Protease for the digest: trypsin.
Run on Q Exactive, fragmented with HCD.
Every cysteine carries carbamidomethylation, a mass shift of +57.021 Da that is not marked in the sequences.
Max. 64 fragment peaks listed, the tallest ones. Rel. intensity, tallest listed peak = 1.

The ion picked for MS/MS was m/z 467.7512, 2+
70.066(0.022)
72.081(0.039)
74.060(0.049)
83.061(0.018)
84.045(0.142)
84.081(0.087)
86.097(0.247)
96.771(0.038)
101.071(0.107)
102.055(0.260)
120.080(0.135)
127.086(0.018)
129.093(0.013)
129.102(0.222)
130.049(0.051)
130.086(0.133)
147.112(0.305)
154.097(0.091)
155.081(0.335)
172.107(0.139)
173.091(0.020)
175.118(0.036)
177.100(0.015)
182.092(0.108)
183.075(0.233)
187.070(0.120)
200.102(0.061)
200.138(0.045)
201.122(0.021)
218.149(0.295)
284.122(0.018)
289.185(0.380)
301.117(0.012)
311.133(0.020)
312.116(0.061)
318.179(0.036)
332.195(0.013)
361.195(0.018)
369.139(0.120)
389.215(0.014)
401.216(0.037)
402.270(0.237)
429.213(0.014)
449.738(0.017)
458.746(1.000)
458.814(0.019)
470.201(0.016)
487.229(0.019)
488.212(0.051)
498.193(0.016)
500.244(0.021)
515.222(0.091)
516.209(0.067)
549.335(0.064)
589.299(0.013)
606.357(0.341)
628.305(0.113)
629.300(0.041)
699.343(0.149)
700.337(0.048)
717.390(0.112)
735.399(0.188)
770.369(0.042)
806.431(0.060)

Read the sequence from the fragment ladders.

Precursor m/z = 467.7512, charge = 2+, neutral mass = 933.488 Da.

From a start of water plus a proton (19.018), the y ions read from the C-terminal end:
y1 147.112: +128.094 = K
y2 218.149: +71.037 = A
y3 289.185: +71.036 = A
y4 402.270: +113.085 = L/I
y5 549.335: +147.065 = F
y6 606.357: +57.022 = G
y7 735.399: +129.042 = E
y8 806.431: +71.032 = A
Delta (MH+ - last y): 128.06 = Q

Result: QAEGFLAAK, 933.492 Da (calculated). The steps do not tell L from I, so the letters chosen there are not shown by the ladders.

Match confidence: 99%
Peaks accounted for: precursor-H2O²⁺ at 458.746, y3 at 289.185, y6 at 606.357, y1 at 147.112, y2 at 218.149, E immonium at 102.055, L/I immonium at 86.097, y4 at 402.270, b2-NH3 at 183.075, y1-H2O at 129.102, y7 at 735.399, b7-H2O at 699.343, E-H2O immonium at 84.045, a2 at 172.107, F immonium at 120.080, y1-NH3 at 130.086, int. EG at 187.070, b4-NH3 at 369.139, b6-H2O at 628.305, y7-H2O at 717.390, b2-H2O at 182.092, a1 at 101.071, b5-H2O at 515.222, K-NH3 immonium at 84.081, b5-NH3 at 516.209, y5 at 549.335, b2 at 200.102, b3-NH3 at 312.116, y8 at 806.431, y2-H2O at 200.138, int. GFL at 318.179, y2-NH3 at 201.122, b3-H2O at 311.133, int. GFLA at 389.215, int. FLA at 332.195